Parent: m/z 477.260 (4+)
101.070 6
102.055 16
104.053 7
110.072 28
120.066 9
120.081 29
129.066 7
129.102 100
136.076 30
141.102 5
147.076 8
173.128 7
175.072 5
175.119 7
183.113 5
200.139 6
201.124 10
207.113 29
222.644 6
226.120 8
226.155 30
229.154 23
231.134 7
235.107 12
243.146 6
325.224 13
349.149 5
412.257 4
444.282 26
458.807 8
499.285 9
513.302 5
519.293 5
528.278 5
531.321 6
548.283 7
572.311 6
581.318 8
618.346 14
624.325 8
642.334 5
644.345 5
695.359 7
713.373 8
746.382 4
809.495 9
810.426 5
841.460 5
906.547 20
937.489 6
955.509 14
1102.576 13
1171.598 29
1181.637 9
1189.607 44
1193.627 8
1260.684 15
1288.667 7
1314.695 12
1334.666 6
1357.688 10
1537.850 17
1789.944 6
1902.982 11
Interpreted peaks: y1 +T at 120.07, y4 +PKV at 444.28, y4^2+ at 222.64, y5 +S at 531.32, y6 +S at 618.35, b2 +AY at 235.11, b3 +N at 349.15, b5 +KA at 548.28, b10 at 1102.58, b11 +S at 1189.61, b12 +V at 1288.67, y1-18 at 102.06, y2-18 at 201.12, y5-18 at 513.30, b11-18 at 1171.60, b13-18 at 1357.69, a2 at 207.11, a12 at 1260.68, int(PKV) at 325.22, int(SPKV) at 412.26, int(PRPFGS) at 642.33, immonium F at 120.08, immonium Y at 136.08
Call: AYNKAPRPFGSVSSPKVT
Confidence: firm, 99%
Other possibilities: none found
Modified residues: none; Molecular formula: C86H136N24O25; Theoretical neutral mass: 1905.0108 Da; Matched intensity: 42%; Bond coverage: 9 of 17; Organism: Mus musculus

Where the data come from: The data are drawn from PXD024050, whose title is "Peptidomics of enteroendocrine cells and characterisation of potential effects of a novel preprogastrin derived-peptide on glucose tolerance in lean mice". Material from Mus musculus was analysed. No protease digestion was performed before the peptides were measured. The instrument used was Q Exactive.